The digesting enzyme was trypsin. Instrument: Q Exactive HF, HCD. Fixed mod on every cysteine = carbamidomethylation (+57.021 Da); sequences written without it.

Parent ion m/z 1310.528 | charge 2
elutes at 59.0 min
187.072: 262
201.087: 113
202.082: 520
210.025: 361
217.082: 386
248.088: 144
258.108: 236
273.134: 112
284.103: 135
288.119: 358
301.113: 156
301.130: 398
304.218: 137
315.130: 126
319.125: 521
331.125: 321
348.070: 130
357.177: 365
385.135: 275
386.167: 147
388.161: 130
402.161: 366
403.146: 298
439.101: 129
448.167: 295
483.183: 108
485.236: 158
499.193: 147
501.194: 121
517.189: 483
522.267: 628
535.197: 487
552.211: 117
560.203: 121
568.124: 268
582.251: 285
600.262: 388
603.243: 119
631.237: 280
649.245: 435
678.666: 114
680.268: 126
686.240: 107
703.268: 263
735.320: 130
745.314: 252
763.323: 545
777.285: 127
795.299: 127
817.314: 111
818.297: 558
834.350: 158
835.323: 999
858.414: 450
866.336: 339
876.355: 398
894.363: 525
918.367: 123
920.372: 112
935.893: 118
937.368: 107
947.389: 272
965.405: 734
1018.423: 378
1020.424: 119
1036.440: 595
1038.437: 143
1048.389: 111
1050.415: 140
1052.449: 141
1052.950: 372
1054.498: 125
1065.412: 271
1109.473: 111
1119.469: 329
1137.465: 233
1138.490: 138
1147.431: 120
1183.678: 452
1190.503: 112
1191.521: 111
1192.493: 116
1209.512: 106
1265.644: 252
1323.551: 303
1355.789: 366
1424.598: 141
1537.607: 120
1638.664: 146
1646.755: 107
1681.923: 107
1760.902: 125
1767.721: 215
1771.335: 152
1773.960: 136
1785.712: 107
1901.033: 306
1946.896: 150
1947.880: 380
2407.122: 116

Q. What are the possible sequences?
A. VGEAGADYMAATADTMTEWNSEADN
Match confidence: almost certain, 99%

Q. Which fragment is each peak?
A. 248.088 (y2), 319.125 (y3), 448.167 (y4), 535.197 (y5), 649.245 (y6), 835.323 (y7), 1065.412 (y9), 357.177 (b4), 485.236 (b6), 600.262 (b7), 763.323 (b8), 894.363 (b9), 965.405 (b10), 1036.440 (b11), 1323.551 (b14), 1424.598 (b15), 301.113 (y3-H2O), 517.189 (y5-H2O), 631.237 (y6-H2O), 817.314 (y7-H2O), 818.297 (y7-NH3), 1048.389 (y9-NH3), 582.251 (b7-H2O), 745.314 (b8-H2O), 876.355 (b9-H2O), 947.389 (b10-H2O), 1018.423 (b11-H2O), 1119.469 (b12-H2O), 1638.664 (b17-H2O), 1767.721 (b18-H2O), 187.072 (internal-GE), 201.087 (internal-EA), 202.082 (internal-NS), 217.082 (internal-DT), 258.108 (internal-GEA), 273.134 (internal-WN-CO), 288.119 (internal-TAD), 301.130 (internal-WN), 315.130 (internal-GEAG), 331.125 (internal-NSE), 388.161 (internal-WNS), 402.161 (internal-NSEA), 403.146 (internal-SEAD)

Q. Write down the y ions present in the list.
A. y2, y3, y4, y5, y6, y7 and y9.